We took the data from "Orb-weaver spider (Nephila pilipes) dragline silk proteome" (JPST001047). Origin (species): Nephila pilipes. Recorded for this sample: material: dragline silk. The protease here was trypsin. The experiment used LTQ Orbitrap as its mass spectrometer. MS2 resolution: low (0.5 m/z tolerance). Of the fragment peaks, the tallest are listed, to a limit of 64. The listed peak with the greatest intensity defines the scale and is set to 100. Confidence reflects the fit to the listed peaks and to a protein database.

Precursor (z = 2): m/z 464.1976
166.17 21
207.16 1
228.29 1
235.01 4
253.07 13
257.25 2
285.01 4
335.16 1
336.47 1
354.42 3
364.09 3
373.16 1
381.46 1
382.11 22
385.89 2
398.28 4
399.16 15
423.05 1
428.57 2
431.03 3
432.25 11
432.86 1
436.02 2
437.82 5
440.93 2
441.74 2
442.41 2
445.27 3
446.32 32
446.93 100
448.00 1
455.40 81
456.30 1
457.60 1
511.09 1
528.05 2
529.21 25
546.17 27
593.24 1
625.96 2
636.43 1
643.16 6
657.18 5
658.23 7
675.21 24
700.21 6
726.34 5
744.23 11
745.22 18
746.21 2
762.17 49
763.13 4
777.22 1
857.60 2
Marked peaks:
- 166.17: y_1 +F
- 253.07: y_2 +S
- 382.11: y_3 +E
- 529.21: y_4 +M[Oxidation]
- 643.16: y_5 +N
- 700.21: y_6 +G
- 285.01: b_4
- 399.16: b_5 +N
- 546.17: b_6 +M[Oxidation]
- 675.21: b_7 +E
- 762.17: b_8 +S
- 235.01: y_2-H2O
- 364.09: y_3-H2O
- 657.18: b_7-H2O
- 658.23: b_7-NH3
- 744.23: b_8-H2O
- 745.22: b_8-NH3
- 455.40: precursor-H2O++
- 746.21: b_8-NH3 isotope
- 763.13: b_8 isotope
Possible identities:
1) GGLGNM[Oxidation]ESF | 0.99
Error: +0.3 ppm | Matched intensity: 63% | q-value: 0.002 | Taxon: Nephila pilipes | Residues the ladder does not order: G1-L3